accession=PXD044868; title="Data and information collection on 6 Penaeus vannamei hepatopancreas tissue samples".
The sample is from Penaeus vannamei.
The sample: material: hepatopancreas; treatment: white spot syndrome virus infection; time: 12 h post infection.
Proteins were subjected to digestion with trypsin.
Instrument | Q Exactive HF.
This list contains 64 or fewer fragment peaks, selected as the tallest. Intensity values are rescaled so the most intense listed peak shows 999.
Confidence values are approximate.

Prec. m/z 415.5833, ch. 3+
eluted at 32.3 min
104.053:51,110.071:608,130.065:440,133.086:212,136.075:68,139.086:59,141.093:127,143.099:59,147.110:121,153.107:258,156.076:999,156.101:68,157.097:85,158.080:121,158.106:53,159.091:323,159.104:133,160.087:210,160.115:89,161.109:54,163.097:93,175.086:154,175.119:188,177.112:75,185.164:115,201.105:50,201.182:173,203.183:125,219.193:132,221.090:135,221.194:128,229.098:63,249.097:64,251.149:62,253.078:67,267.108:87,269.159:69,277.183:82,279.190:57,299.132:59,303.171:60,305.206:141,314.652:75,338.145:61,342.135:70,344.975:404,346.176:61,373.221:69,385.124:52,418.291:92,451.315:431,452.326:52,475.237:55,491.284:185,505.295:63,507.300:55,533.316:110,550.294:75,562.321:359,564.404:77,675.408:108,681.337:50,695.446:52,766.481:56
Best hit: LVEHAMIK(itraq8)
Posterior probability: 60%
Neutral mass: 1243.728 Da
Annotated peaks:
ion	m/z
immonium M	104.053
immonium H	110.071
a2+	185.164
y1+	451.315
b5+	550.294
y2+	564.404
b6+	681.337
y3+	695.446
y4+	766.481